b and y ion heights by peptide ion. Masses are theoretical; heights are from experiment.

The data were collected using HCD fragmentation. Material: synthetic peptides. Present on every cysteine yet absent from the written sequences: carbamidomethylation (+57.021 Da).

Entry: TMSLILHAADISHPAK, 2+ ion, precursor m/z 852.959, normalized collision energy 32
mz:315.203 ab:100.0 <y3>
mz:1046.538 ab:91.0 <y10>
mz:1159.622 ab:68.0 <y11>
mz:909.479 ab:56.0 <y9>
mz:320.127 ab:39.0 <b3>
mz:433.212 ab:28.0 <b4>
mz:1053.540 ab:28.0 <b10>
mz:546.296 ab:26.0 <b5>
mz:838.442 ab:26.0 <y8>
mz:1390.715 ab:25.0 <b13>
mz:233.095 ab:22.0 <b2>
mz:652.378 ab:22.0 <y6>
mz:1253.656 ab:20.0 <b12>
mz:1272.706 ab:19.0 <y12>
mz:147.113 ab:18.0 <y1>
mz:1166.624 ab:17.0 <b11>
mz:736.915 ab:16.0 <y14 2+>
mz:580.315 ab:15.0 <y11 2+>
mz:796.439 ab:15.0 <b7>
mz:523.773 ab:14.0 <y10 2+>
mz:539.294 ab:13.0 <y5>
mz:867.476 ab:11.0 <b8>
mz:218.150 ab:10.0 <y2>
mz:938.513 ab:9.0 <b9>
mz:767.405 ab:8.0 <y7>
mz:693.399 ab:6.0 <y13 2+>

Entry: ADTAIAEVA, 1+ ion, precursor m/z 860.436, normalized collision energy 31
mz:359.156 ab:100.0 <b4>
mz:288.119 ab:53.0 <b3>
mz:472.240 ab:45.0 <b5>
mz:672.320 ab:33.0 <b7>
mz:543.277 ab:24.0 <b6>
mz:189.123 ab:11.0 <y2>
mz:389.203 ab:5.0 <y4>

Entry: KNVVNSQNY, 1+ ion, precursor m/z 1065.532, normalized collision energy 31
mz:441.282 ab:100.0 <b4>
mz:342.214 ab:64.0 <b3>
mz:555.325 ab:46.0 <b5>
mz:770.416 ab:44.0 <b7>
mz:642.357 ab:40.0 <b6>
mz:884.458 ab:39.0 <b8>
mz:243.145 ab:27.0 <b2>
mz:296.124 ab:20.0 <y2>
mz:424.183 ab:16.0 <y3>
mz:724.326 ab:10.0 <y6>
mz:182.081 ab:8.0 <y1>
mz:511.215 ab:8.0 <y4>
mz:823.394 ab:6.0 <y7>

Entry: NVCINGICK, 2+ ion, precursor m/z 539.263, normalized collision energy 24
mz:864.407 ab:100.0 <y7>
mz:214.119 ab:28.0 <b2>
mz:704.376 ab:20.0 <y6>
mz:591.292 ab:18.0 <y5>
mz:432.707 ab:11.0 <y7 2+>
mz:374.149 ab:10.0 <b3>
mz:482.241 ab:8.0 <y8 2+>
mz:487.233 ab:7.0 <b4>
mz:307.143 ab:6.0 <y2>
mz:477.249 ab:5.0 <y4>
mz:147.113 ab:3.0 <y1>
mz:601.276 ab:2.0 <b5>

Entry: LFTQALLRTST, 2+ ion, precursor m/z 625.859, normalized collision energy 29
mz:761.452 ab:100.0 <y7>
mz:990.558 ab:86.0 <y9>
mz:261.160 ab:67.0 <b2>
mz:690.414 ab:60.0 <y6>
mz:577.330 ab:50.0 <y5>
mz:889.510 ab:43.0 <y8>
mz:464.246 ab:42.0 <y4>
mz:362.207 ab:18.0 <b3>
mz:495.783 ab:18.0 <y9 2+>
mz:561.303 ab:13.0 <b5>
mz:943.572 ab:10.0 <b8>
mz:1137.626 ab:9.0 <y10>
mz:207.098 ab:7.0 <y2>
mz:120.066 ab:6.0 <y1>
mz:445.259 ab:6.0 <y8 2+>
mz:674.387 ab:6.0 <b6>
mz:308.145 ab:5.0 <y3>
mz:490.266 ab:4.0 <b4>
mz:1044.620 ab:4.0 <b9>
mz:522.814 ab:3.0 <b9 2+>
mz:566.330 ab:2.0 <b10 2+>
mz:569.317 ab:2.0 <y10 2+>
mz:787.471 ab:2.0 <b7>
mz:1131.652 ab:2.0 <b10>

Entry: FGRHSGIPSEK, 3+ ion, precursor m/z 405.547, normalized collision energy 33
mz:460.240 ab:100.0 <y4>
mz:642.311 ab:71.0 <b6>
mz:321.659 ab:55.0 <b6 2+>
mz:363.187 ab:45.0 <y3>
mz:755.395 ab:38.0 <b7>
mz:230.624 ab:32.0 <y4 2+>
mz:147.113 ab:31.0 <y1>
mz:276.155 ab:21.0 <y2>
mz:361.198 ab:21.0 <b3>
mz:378.201 ab:19.0 <b7 2+>
mz:534.283 ab:16.0 <y10 2+>
mz:498.257 ab:13.0 <b4>
mz:293.148 ab:11.0 <b5 2+>
mz:249.632 ab:9.0 <b4 2+>
mz:585.289 ab:5.0 <b5>
mz:630.346 ab:4.0 <y6>
mz:717.378 ab:4.0 <y7>
mz:426.727 ab:3.0 <b8 2+>
mz:573.324 ab:3.0 <y5>
mz:939.480 ab:2.0 <b9>
mz:205.097 ab:1.0 <b2>